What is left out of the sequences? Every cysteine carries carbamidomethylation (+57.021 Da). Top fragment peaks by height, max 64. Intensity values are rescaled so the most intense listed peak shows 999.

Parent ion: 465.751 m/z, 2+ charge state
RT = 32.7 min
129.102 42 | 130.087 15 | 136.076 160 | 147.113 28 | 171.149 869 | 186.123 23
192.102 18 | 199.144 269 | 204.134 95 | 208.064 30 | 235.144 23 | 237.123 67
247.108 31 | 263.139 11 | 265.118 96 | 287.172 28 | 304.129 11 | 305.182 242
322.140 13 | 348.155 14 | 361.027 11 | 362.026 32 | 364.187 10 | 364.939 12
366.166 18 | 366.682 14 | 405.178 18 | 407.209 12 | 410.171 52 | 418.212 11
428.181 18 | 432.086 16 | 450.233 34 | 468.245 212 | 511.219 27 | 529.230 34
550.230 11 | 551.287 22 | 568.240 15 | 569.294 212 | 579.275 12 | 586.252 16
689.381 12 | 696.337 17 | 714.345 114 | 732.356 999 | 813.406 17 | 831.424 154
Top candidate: VVYTYTGK (prob. 99%)
Modifications: none
Molecular formula: C44H67N9O13
Calculated monoisotopic mass: 929.4858 Da
Intensity explained: 93%
Bond coverage: 7 of 7
From protein: Cleavage and polyadenylation specificity factor subunit 6 (CPSF6, Q16630)
Species: Homo sapiens
Peaks accounted for:
y1-H2O 129.102
y1-NH3 130.087
Y immonium 136.076
y1 147.113
a2 171.149
y2-H2O 186.123
b2 199.144
y2 204.134
internal VY-CO 235.144
internal YT-CO 237.123
internal YT-H2O 247.108
internal VY 263.139
internal YT 265.118
y3-H2O 287.172
internal YTG-H2O 304.129
y3 305.182
internal YTG 322.140
internal TYT-H2O 348.155
internal VYT 364.187
internal TYT 366.166
y6(2+) 366.682
y7-H2O(2+) 407.209
internal YTY-H2O 410.171
internal YTY 428.181
y4-H2O 450.233
y4 468.245
internal YTYT 529.230
y5-H2O 551.287
y5 569.294
y6-H2O 714.345
y6 732.356
y7 831.424

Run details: Derived from Homo sapiens. Spectra were acquired by HCD fragmentation.